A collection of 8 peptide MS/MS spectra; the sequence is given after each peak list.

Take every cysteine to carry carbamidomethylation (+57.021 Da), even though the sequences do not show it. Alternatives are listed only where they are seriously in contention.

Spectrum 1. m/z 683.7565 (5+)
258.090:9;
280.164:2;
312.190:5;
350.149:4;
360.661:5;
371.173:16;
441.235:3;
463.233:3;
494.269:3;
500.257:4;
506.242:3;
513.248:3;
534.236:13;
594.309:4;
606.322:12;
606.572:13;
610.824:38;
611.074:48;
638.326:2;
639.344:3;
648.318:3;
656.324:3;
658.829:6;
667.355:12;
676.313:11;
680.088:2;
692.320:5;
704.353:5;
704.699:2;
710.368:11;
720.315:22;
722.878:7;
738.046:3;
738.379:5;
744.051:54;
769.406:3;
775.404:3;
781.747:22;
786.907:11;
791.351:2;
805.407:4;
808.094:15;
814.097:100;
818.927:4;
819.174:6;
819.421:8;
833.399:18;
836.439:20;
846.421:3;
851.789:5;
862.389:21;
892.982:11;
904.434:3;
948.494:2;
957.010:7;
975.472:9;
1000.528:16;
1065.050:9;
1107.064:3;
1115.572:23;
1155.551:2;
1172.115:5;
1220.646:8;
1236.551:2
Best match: AAPCIYWLPLTESQIVQKEAEQAERAKER - high
Matched peaks:
  494.269 y8^2+
  594.309 y10^2+
  658.829 y11^2+
  722.878 y12^2+
  786.907 y13^2+
  836.439 y14^2+
  892.982 y15^2+
  957.010 y16^2+
  1000.528 y17^2+
  667.355 y17^3+
  1065.050 y18^2+
  710.368 y18^3+
  1115.572 y19^2+
  744.051 y19^3+
  1172.115 y20^2+
  781.747 y20^3+
  1220.646 y21^2+
  814.097 y21^3+
  851.789 y22^3+
  513.248 b5
  676.313 b6
  862.389 b7
  975.472 b8
  948.494 y16-NH3^2+
  1107.064 y19-NH3^2+
  648.318 a6
  258.090 internal-PC
  312.190 internal-PLT
  350.149 internal-YW
  371.173 internal-PCI
  441.235 internal-PLTE
  463.233 internal-IYW
  534.236 internal-PCIY
  656.324 internal-PLTESQ
  720.315 internal-PCIYW
  833.399 internal-PCIYWL

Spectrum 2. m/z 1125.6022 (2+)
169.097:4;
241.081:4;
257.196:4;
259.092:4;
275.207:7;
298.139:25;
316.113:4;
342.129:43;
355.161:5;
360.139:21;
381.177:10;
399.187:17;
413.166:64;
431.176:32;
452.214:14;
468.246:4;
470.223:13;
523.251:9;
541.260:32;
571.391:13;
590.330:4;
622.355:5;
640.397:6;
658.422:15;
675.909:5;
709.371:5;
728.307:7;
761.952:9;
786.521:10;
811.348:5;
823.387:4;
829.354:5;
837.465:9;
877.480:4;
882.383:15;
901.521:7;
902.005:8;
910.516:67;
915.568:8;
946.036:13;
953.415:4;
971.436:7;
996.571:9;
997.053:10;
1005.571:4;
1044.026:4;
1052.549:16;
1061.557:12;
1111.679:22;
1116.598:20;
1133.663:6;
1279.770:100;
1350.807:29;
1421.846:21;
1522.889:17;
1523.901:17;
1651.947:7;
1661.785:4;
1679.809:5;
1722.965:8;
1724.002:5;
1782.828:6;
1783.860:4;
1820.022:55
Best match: [Acetyl]-SETAPAETAAPAPVEKSPAKKK - high
Matched peaks:
  275.207 y2
  571.391 y5
  658.422 y6
  786.521 y7
  915.568 y8
  1111.679 y10
  1279.770 y12
  640.397 y12^2+
  1350.807 y13
  675.909 y13^2+
  1421.846 y14
  1522.889 y15
  761.952 y15^2+
  1651.947 y16
  1722.965 y17
  1820.022 y18
  910.516 y18^2+
  946.036 y19^2+
  259.092 b2
  360.139 b3
  431.176 b4
  728.307 b7
  829.354 b8
  971.436 b10
  1679.809 b17
  1052.549 b21^2+
  257.196 y2-H2O
  901.521 y18-H2O^2+
  902.005 y18-NH3^2+
  241.081 b2-H2O
  342.129 b3-H2O
  413.166 b4-H2O
  811.348 b8-H2O
  882.383 b9-H2O
  953.415 b10-H2O
  1661.785 b17-H2O
  1044.026 b21-NH3^2+
  1116.598 parent-H2O^2+
  169.097 internal-AP
  298.139 internal-PAE
  399.187 internal-ETAP
  470.223 internal-PAETA
  541.260 internal-PAETAA
  622.355 internal-PAPVEK
  1523.901 y15 iso1

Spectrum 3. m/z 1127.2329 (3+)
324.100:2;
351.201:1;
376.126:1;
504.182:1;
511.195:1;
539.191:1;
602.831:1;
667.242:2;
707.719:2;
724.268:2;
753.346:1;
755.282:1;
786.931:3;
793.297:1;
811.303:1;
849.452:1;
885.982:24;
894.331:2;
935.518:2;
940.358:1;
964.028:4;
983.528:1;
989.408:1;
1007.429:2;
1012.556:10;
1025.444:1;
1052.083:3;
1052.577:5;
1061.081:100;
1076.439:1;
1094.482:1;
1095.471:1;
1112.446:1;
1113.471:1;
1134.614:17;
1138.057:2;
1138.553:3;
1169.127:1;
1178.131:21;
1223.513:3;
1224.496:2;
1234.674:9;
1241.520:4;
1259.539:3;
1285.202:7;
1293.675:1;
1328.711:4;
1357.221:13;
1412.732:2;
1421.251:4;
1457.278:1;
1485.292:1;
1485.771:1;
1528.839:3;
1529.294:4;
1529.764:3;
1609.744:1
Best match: YCSGAQGSTLSFPPGVPTPTAVAQRPAPSGPAPR - high
Matched peaks:
  849.452 y9
  602.831 y12^2+
  786.931 y16^2+
  885.982 y18^2+
  935.518 y19^2+
  964.028 y20^2+
  1012.556 y21^2+
  1061.081 y22^2+
  1134.614 y23^2+
  1178.131 y24^2+
  1234.674 y25^2+
  1285.202 y26^2+
  1328.711 y27^2+
  1357.221 y28^2+
  1421.251 y29^2+
  1485.292 y31^2+
  324.100 b2
  539.191 b5
  667.242 b6
  724.268 b7
  811.303 b8
  1025.444 b10
  1259.539 b12
  1609.744 b16
  1052.083 y22-H2O^2+
  1052.577 y22-NH3^2+
  1169.127 y24-H2O^2+
  1412.732 y29-NH3^2+
  793.297 b8-H2O
  894.331 b9-H2O
  1007.429 b10-H2O
  1241.520 b12-H2O
  511.195 a5
  351.201 internal-PPGV
  376.126 internal-CSGA
  1485.771 y31^2+ iso1

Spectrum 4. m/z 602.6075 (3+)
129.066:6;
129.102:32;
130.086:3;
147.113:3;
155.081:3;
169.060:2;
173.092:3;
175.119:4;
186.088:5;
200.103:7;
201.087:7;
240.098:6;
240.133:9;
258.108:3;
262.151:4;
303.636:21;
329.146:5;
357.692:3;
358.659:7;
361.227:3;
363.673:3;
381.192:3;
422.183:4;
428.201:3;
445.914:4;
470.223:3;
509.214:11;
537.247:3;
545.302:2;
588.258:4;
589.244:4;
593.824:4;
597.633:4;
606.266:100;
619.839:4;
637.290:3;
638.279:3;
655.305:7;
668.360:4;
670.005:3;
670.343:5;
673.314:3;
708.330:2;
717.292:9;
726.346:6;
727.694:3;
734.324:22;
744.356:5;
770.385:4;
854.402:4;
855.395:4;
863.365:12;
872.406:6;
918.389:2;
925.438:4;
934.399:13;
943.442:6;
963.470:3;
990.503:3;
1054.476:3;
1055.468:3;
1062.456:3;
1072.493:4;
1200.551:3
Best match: EKTEGQAQAEQPSCSR - high
Matched peaks:
  175.119 y1
  262.151 y2
  422.183 y3
  509.214 y4
  606.266 y5
  303.636 y5^2+
  734.324 y6
  863.365 y7
  934.399 y8
  1062.456 y9
  673.314 b6
  744.356 b7
  872.406 b8
  943.442 b9
  1072.493 b10
  1200.551 b11
  588.258 y5-H2O
  589.244 y5-NH3
  717.292 y6-NH3
  358.659 y6-H2O^2+
  240.133 b2-H2O
  470.223 b4-H2O
  655.305 b6-H2O
  726.346 b7-H2O
  363.673 b7-H2O^2+
  854.402 b8-H2O
  855.395 b8-NH3
  428.201 b8-NH3^2+
  925.438 b9-H2O
  1054.476 b10-H2O
  1055.468 b10-NH3
  173.092 internal-AE-CO
  186.088 internal-GQ
  200.103 internal-QA
  201.087 internal-AE
  240.098 internal-EQ-H2O
  258.108 internal-EQ
  329.146 internal-QAE

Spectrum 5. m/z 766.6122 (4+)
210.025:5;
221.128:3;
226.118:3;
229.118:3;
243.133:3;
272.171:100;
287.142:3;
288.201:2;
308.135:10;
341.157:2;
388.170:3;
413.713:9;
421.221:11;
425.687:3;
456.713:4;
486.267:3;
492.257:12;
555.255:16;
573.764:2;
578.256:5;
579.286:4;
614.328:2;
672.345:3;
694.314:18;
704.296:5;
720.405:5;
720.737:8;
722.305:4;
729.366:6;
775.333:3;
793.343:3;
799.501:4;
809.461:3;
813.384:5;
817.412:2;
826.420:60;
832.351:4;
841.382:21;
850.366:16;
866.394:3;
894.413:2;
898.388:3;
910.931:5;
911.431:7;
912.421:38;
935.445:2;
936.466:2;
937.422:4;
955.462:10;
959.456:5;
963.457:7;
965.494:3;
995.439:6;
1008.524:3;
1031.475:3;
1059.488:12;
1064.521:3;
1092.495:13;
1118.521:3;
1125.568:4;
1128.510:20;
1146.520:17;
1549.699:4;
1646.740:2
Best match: [Acetyl]-AGHLASDFAFSPPPGGGDGSAGLEPGWVDPR - high
Matched peaks:
  272.171 y2
  486.267 y4
  672.345 y5
  729.366 y6
  826.420 y7
  413.713 y7^2+
  955.462 y8
  1125.568 y10
  910.931 y19^2+
  959.456 y20^2+
  308.135 b3
  421.221 b4
  492.257 b5
  579.286 b6
  694.314 b7
  841.382 b8
  912.421 b9
  456.713 b9^2+
  1059.488 b10
  1146.520 b11
  573.764 b11^2+
  894.413 b9-H2O
  1128.510 b11-H2O
  813.384 a8
  1118.521 a11
  243.133 internal-LE
  341.157 internal-PGW
  555.255 internal-PGWVD
  911.431 y19^2+ iso1

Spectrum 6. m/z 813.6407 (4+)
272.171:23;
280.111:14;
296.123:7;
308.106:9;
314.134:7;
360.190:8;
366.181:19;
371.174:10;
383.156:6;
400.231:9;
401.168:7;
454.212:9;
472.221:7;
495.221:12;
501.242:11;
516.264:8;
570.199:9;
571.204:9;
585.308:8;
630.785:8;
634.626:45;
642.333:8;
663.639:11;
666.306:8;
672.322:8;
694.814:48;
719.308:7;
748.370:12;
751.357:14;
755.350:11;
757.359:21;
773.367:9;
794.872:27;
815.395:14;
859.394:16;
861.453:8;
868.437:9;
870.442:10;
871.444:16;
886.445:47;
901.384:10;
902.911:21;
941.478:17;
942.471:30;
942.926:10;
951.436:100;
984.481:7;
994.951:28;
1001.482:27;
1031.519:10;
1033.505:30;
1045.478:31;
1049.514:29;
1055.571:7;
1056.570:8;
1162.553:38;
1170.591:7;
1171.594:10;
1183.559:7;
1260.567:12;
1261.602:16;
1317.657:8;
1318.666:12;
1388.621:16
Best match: IGMPCLTLYLTSPSESLGAGSDGPKSHSCTK - high
Matched peaks:
  495.221 y4
  719.308 y6
  1001.482 y9
  501.242 y9^2+
  1260.567 y12
  630.785 y12^2+
  666.306 y13^2+
  1388.621 y14
  694.814 y14^2+
  751.357 y15^2+
  794.872 y16^2+
  859.394 y17^2+
  902.911 y18^2+
  951.436 y19^2+
  634.626 y19^3+
  994.951 y20^2+
  663.639 y20^3+
  1045.478 y21^2+
  1183.559 y23^2+
  672.322 b6
  773.367 b7
  886.445 b8
  1049.514 b9
  942.926 y19-NH3^2+
  755.350 b7-H2O
  868.437 b8-H2O
  296.123 internal-PSE-H2O
  314.134 internal-PSE
  371.174 internal-PCL
  401.168 internal-SPSE
  472.221 internal-PCLT
  585.308 internal-PCLTL
  748.370 internal-PCLTLY

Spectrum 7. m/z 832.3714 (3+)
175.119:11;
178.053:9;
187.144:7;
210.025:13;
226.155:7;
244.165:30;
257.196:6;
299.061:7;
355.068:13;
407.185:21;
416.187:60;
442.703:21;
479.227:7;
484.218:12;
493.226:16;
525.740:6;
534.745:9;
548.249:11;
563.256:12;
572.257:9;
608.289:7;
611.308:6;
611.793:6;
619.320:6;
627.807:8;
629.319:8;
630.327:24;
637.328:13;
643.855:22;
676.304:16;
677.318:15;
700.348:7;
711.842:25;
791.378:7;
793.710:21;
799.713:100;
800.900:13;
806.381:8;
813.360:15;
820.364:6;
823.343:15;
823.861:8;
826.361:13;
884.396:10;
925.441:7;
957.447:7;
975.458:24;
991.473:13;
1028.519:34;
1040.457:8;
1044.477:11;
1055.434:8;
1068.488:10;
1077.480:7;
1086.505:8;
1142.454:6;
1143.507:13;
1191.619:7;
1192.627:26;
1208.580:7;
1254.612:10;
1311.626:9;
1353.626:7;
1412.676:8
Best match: GRSDPYHATTGPLS[Phospho]PSKDCGSPK - fairly high; GRSDPYHATTGPLSPS[Phospho]KDCGSPK - very low
The fragments leave the site open.
Matched peaks under the best match:
  244.165 y2
  548.249 y5
  791.378 y7
  975.458 y9
  1142.454 y10
  1040.457 y19^2+
  416.187 b4
  676.304 b6
  813.360 b7
  407.185 b7^2+
  884.396 b8
  442.703 b8^2+
  493.226 b9^2+
  1086.505 b10
  1143.507 b11
  572.257 b11^2+
  1353.626 b13
  677.318 b13^2+
  226.155 y2-H2O
  957.447 y9-H2O
  479.227 y9-H2O^2+
  1044.477 y10-H3PO4
  1254.612 y12-H3PO4
  627.807 y12-H3PO4^2+
  1311.626 y13-H3PO4
  1412.676 y14-H3PO4
  991.473 y19-H3PO4^2+
  484.218 b9-H2O^2+
  1068.488 b10-H2O
  534.745 b10-H2O^2+
  563.256 b11-H2O^2+
  611.793 b12-H2O^2+
  711.842 b14-H3PO4^2+
  925.441 b18-H3PO4^2+
  1077.480 b21-H3PO4^2+
  799.713 parent-H3PO4^3+
  826.361 parent-H2O^3+

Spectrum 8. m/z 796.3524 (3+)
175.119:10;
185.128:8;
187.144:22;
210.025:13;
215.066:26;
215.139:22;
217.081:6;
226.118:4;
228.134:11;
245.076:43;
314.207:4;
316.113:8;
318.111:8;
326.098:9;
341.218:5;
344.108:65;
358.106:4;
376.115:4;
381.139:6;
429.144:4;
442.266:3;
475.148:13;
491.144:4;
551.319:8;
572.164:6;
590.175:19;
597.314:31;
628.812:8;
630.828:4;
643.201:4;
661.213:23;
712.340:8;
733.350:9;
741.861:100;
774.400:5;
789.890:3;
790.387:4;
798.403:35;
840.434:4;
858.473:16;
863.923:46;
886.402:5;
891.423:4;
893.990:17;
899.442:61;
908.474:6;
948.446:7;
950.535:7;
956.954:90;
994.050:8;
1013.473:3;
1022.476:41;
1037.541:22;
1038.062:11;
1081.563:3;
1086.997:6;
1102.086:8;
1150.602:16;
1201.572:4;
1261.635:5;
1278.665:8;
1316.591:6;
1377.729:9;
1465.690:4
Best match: [Acetyl]-GDEMDAMIPEREMKDFQFR - high
Matched peaks:
  175.119 y1
  597.314 y4
  712.340 y5
  840.434 y6
  628.812 y9^2+
  741.861 y11^2+
  798.403 y12^2+
  863.923 y13^2+
  899.442 y14^2+
  956.954 y15^2+
  1022.476 y16^2+
  1086.997 y17^2+
  215.066 b2
  344.108 b3
  475.148 b4
  590.175 b5
  661.213 b6
  1465.690 y11-NH3
  733.350 y11-NH3^2+
  789.890 y12-NH3^2+
  948.446 y15-NH3^2+
  1013.473 y16-H2O^2+
  326.098 b3-H2O
  572.164 b5-H2O
  643.201 b6-H2O
  316.113 a3
  217.081 internal-DE-CO
  245.076 internal-DE
  318.111 internal-MDA
  358.106 internal-DEM-H2O
  376.115 internal-DEM
  491.144 internal-DEMD
  790.387 y12-NH3^2+ iso1

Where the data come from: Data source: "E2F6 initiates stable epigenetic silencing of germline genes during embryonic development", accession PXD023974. The sample is from Mus musculus. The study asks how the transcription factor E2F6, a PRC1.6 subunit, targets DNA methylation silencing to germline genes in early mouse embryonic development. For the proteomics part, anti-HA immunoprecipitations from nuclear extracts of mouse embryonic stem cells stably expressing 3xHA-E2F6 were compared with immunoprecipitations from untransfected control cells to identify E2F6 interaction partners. Acquired on Q Exactive Plus.